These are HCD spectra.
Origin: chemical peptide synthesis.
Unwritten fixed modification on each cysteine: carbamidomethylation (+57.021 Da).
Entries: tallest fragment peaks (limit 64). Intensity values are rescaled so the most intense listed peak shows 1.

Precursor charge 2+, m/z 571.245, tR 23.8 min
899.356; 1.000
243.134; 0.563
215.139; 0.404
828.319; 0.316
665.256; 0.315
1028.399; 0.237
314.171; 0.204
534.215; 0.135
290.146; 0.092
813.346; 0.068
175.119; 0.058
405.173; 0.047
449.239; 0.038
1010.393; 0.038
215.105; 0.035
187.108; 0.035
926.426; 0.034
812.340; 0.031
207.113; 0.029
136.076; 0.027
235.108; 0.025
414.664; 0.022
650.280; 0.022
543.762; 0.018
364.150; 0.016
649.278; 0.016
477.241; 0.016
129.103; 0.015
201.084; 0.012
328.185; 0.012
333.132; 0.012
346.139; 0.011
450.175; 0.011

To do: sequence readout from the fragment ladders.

Neutral mass 1140.475 Da (precursor m/z 571.245, 2+).

y ions read from the C-terminal end; the starting point is water plus a proton (19.018):
y1 175.119: +156.101 = R
y2 290.146: +115.027 = D
y3 405.173: +115.027 = D
y4 534.215: +129.042 = E
y5 665.256: +131.041 = M
y6 828.319: +163.063 = Y
y7 899.356: +71.037 = A
y8 1028.399: +129.043 = E
MH+ exceeds the last y ion by 113.08, corresponding to L/I

The b series is read from the N-terminus and starts from a proton (1.007):
b2 243.134: +242.127 = a gap that may be E + L/I, or K + N (this step gives no order)
b3 314.171: +71.037 = A

It matches IEAYMEDDR, which is 1140.476 Da by calculation. Telling L from I takes more than these masses.

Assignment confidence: 0.99
Labelled peaks: {"175.119": "y1", "290.146": "y2", "405.173": "y3", "534.215": "y4", "665.256": "y5", "333.132": "y5(2+)", "828.319": "y6", "414.664": "y6(2+)", "899.356": "y7", "1028.399": "y8", "243.134": "b2", "314.171": "b3", "1010.393": "y8-18", "215.139": "a2", "207.113": "internal AY-28", "235.108": "internal AY", "346.139": "internal EAY-18", "364.150": "internal EAY", "136.076": "immonium Y"}